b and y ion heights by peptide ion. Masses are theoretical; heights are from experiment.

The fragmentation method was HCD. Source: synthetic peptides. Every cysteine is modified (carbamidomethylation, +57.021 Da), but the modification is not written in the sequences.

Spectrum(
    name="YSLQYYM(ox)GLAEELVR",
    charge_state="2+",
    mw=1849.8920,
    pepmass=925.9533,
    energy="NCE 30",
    ions={886.50: (999, "y8"), 1196.60: (911, "y10"), 1359.66: (796, "y11"), 716.39: (626, "y6"), 1033.53: (589, "y9"), 251.10: (358, "b2"), 492.25: (337, "b4"), 645.36: (302, "y5"), 516.31: (264, "y4"), 175.12: (259, "y1"), 655.31: (179, "b5"), 387.27: (159, "y3"), 1487.72: (159, "y12"), 829.48: (131, "y7"), 274.19: (102, "y2"), 364.19: (90, "b3"), 744.36: (81, "y12++"), 598.80: (35, "y10++"), 680.33: (28, "y11++"), 965.41: (25, "b7"), 800.91: (25, "y13++")}
)

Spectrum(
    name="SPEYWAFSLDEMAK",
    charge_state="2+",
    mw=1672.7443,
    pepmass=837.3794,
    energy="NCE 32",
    ions={314.13: (999, "b3"), 1011.48: (849, "y9"), 1197.56: (731, "y10"), 185.09: (636, "b2"), 940.44: (584, "y8"), 793.38: (462, "y7"), 147.11: (359, "y1"), 478.23: (309, "y4"), 349.19: (226, "y3")}
)

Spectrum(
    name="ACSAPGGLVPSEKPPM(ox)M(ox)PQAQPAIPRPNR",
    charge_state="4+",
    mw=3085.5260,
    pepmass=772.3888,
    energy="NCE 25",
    ions={899.80: (999, "y25+++"), 758.72: (824, "y20+++"), 791.74: (206, "y21+++"), 1137.58: (200, "y20++"), 952.49: (148, "y27+++"), 232.08: (128, "b2"), 390.14: (121, "b4"), 319.11: (106, "b3"), 813.39: (104, "b9"), 916.97: (96, "y16++"), 867.45: (65, "y24+++"), 868.44: (55, "y15++"), 714.32: (54, "b8"), 611.65: (47, "y16+++"), 829.44: (44, "y22+++"), 923.48: (41, "y26+++"), 848.45: (35, "y23+++"), 726.37: (14, "y19+++"), 175.12: (12, "y1")}
)

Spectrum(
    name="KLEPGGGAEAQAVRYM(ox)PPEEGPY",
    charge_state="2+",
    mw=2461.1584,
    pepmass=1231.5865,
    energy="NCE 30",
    ions={788.35: (999, "y7"), 1046.48: (528, "y20++"), 371.23: (381, "b3"), 1064.01: (254, "b20++"), 1092.52: (178, "b21++"), 999.49: (164, "b19++"), 691.29: (103, "y6"), 839.43: (99, "b9"), 279.13: (91, "y2"), 1254.55: (64, "y10"), 336.16: (55, "y3"), 1141.05: (51, "b22++"), 242.19: (49, "b2"), 582.32: (48, "b6"), 710.38: (47, "b8"), 1038.52: (47, "b11"), 910.46: (47, "b10"), 1109.56: (44, "b12"), 1111.00: (41, "y21++"), 886.44: (35, "b17++"), 525.30: (33, "b5"), 935.38: (33, "y8"), 1208.63: (32, "b13"), 639.35: (24, "b7")}
)

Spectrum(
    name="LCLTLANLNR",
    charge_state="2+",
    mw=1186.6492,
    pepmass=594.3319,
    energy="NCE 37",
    ions={914.54: (999, "y8"), 801.46: (995, "y7"), 274.12: (678, "b2"), 587.33: (573, "y5"), 700.41: (452, "y6"), 516.29: (198, "y4"), 175.12: (163, "y1"), 1074.57: (140, "y9"), 402.25: (71, "y3"), 289.16: (69, "y2"), 387.21: (65, "b3"), 488.25: (37, "b4")}
)

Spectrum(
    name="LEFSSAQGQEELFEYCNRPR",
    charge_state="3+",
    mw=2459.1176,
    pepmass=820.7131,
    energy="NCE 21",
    ions={1109.50: (999, "y18++"), 243.13: (925, "b2"), 1035.97: (751, "y17++"), 849.39: (595, "y13++"), 992.45: (573, "y16++"), 948.94: (406, "y15++"), 913.42: (363, "y14++"), 390.20: (198, "b3"), 477.23: (105, "b4"), 1174.02: (93, "y19++"), 763.36: (78, "b7"), 635.30: (64, "b6"), 756.85: (48, "y11++"), 627.81: (43, "y9++"), 564.27: (41, "b5"), 175.12: (20, "y1")}
)

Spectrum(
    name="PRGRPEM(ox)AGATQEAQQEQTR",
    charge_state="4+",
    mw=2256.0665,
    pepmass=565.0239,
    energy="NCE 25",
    ions={699.33: (999, "b13++"), 634.81: (832, "b12++"), 661.33: (570, "y5"), 734.85: (508, "b14++"), 466.56: (479, "b13+++"), 789.38: (454, "y6"), 570.78: (394, "b11++"), 533.27: (388, "y4"), 520.26: (248, "b10++"), 404.23: (149, "y3"), 860.42: (146, "y7"), 490.24: (142, "b14+++"), 798.88: (141, "b15++"), 395.20: (122, "y6++"), 276.17: (105, "y2"), 575.61: (93, "b16+++"), 989.46: (76, "y8"), 430.71: (73, "y7++"), 423.54: (68, "b12+++"), 380.86: (62, "b11+++"), 618.62: (57, "b17+++"), 175.12: (46, "y1"), 532.92: (44, "b15+++"), 331.17: (42, "y5++"), 484.74: (34, "b9++"), 645.31: (32, "y11++")}
)

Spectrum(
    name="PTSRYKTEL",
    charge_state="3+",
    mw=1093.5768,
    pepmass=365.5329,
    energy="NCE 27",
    ions={499.27: (999, "y8++"), 132.10: (322, "y1"), 482.25: (201, "b8++"), 448.75: (195, "y7++"), 417.73: (124, "b7++"), 733.40: (112, "b6"), 367.20: (91, "b6++"), 199.11: (55, "b2"), 442.24: (35, "b4"), 605.30: (25, "b5"), 303.16: (24, "b5++"), 809.45: (22, "y6"), 261.14: (22, "y2"), 653.35: (21, "y5"), 221.62: (15, "b4++"), 362.19: (14, "y3")}
)

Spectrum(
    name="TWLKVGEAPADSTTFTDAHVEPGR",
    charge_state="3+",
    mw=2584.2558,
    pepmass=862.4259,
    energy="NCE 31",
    ions={329.19: (999, "y3"), 288.13: (922, "b2"), 850.90: (831, "y16++"), 979.45: (474, "y19++"), 458.24: (439, "y4"), 729.37: (381, "b14++"), 557.30: (375, "y5"), 1028.98: (360, "y20++"), 401.22: (350, "b3"), 694.36: (343, "y6"), 628.38: (337, "b5"), 765.40: (324, "y7"), 1128.54: (302, "y10"), 981.47: (290, "y9"), 886.42: (261, "y17++"), 880.43: (259, "y8"), 1093.03: (223, "y21++"), 885.48: (199, "b8"), 383.20: (183, "y7++"), 347.69: (175, "y6++"), 1330.64: (135, "y12"), 1229.59: (124, "y11"), 1064.52: (120, "b20++"), 491.24: (120, "y9++"), 529.31: (119, "b4"), 175.12: (116, "y1"), 709.34: (116, "y13++")}
)

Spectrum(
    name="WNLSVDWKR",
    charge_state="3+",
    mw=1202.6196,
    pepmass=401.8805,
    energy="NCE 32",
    ions={790.42: (999, "y6"), 175.12: (998, "y1"), 604.32: (889, "y4"), 489.29: (723, "y3"), 245.15: (405, "y3++"), 703.39: (405, "y5"), 303.21: (361, "y2"), 395.71: (154, "y6++"), 302.66: (120, "y4++"), 301.13: (84, "b2"), 352.20: (79, "y5++")}
)

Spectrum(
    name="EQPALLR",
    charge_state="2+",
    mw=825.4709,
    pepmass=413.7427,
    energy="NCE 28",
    ions={569.38: (999, "y5"), 285.19: (470, "y5++"), 258.11: (111, "b2"), 401.29: (94, "y3"), 472.32: (88, "y4"), 288.20: (77, "y2"), 175.12: (53, "y1")}
)

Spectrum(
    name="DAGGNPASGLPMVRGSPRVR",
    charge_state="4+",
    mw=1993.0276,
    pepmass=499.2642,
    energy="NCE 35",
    ions={527.30: (999, "y15+++"), 706.40: (735, "y13++"), 741.92: (485, "y14++"), 577.83: (465, "y10++"), 471.27: (419, "y13+++"), 187.07: (294, "b2"), 494.95: (235, "y14+++"), 662.89: (208, "y12++"), 175.12: (178, "y1"), 442.26: (145, "y12+++"), 790.45: (143, "y15++"), 385.56: (127, "y10+++"), 244.09: (101, "b3"), 301.11: (98, "b4"), 415.16: (75, "b5"), 634.37: (51, "y11++"), 603.33: (47, "y18+++"), 423.25: (35, "y11+++"), 584.32: (28, "y17+++"), 607.31: (23, "b19+++"), 274.19: (22, "y2"), 671.39: (22, "y6"), 529.31: (21, "y9++"), 414.25: (11, "y7++")}
)